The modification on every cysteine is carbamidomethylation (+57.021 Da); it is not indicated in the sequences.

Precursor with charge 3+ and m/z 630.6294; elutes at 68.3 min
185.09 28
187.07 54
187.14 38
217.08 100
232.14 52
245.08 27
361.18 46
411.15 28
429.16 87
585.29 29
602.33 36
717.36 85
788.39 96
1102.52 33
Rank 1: DETTIVEGAGEADQIEGR - highly likely, 90%
PTMs: none; Chemical formula: C76H124N22O34; Error: +0.7 ppm; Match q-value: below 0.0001
Ion assignments: 217.08 (a2); 788.39 (y7); 429.16 (b4-H2O); 717.36 (y6); 187.07 (internal EG); 232.14 (y2); 361.18 (y3); 602.33 (y5); 1102.52 (y11); 585.29 (y5-NH3); 245.08 (b2)

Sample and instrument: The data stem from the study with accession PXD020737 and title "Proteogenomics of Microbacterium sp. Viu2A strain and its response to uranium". The sample was sourced from Microbacterium sp. Sample details: strain: Viu2A. Digestion protease: trypsin. The peptides were measured on Q Exactive HF.